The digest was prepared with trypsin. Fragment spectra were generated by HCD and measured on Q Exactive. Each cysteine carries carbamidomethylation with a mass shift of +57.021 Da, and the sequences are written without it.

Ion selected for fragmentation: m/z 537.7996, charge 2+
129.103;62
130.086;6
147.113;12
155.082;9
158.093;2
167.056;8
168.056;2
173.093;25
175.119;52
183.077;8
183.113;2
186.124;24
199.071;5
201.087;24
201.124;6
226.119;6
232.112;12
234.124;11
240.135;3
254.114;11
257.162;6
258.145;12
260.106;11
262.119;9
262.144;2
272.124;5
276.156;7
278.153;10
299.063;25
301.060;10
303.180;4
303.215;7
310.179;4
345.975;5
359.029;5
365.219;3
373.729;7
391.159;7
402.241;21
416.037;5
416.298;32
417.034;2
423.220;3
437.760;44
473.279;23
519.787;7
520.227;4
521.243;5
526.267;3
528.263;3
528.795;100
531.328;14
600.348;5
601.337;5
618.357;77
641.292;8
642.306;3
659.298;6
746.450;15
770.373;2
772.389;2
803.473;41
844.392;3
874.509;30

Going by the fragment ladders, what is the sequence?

The precursor appears at m/z 537.7996 with charge 2+; its neutral mass is 1073.585 Da.

y ladder, read from the C-terminal end, beginning with water plus a proton (19.018):
y1 175.119: +156.101 = R
y2 303.215: +128.096 = K
y3 416.298: +113.083 = L/I
y4 531.328: +115.030 = maybe D
y5 618.357: +87.029 = S
y6 746.450: +128.093 = K
y7 803.473: +57.023 = G
y8 874.509: +71.036 = A
MH+ - last y ion: 200.08 = a gap, perhaps A + E

b ladder from the N-terminus, baseline proton = 1.007:
b2 201.087: +200.080 = a gap, perhaps A + E
b3 272.124: +71.037 = A
b 659.298: +387.174 = an unread stretch
b 772.389: +113.091 = L/I
The last b ion falls 284.19 short of MH+ minus water, which corresponds to a gap, perhaps K + R

Combined: [200.080 Da]AGKS[115.030 Da]LKR. These steps give only the mass of each gap. Any L could be I.

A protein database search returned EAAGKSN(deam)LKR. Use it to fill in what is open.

Gap 200.080 -> EA (200.080)
Gap 115.030 -> N(deam) (115.027)
The whole peptide comes to 1073.583 Da, against 1073.585 measured.

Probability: 99%
Ions assigned: 175.119: y1, 303.215: y2, 416.298: y3, 531.328: y4, 618.357: y5, 746.450: y6, 373.729: y6^2, 803.473: y7, 402.241: y7^2, 874.509: y8, 437.760: y8^2, 473.279: y9^2, 201.087: b2, 272.124: b3, 659.298: b7, 772.389: b8, 158.093: y1-NH3, 600.348: y5-H2O, 601.337: y5-NH3, 365.219: y6-NH3^2, 183.077: b2-H2O, 254.114: b3-H2O, 526.267: b6-H2O, 641.292: b7-H2O, 173.093: a2, 528.795: p-H2O^2, 186.124: internal-GK, 257.162: internal-AGK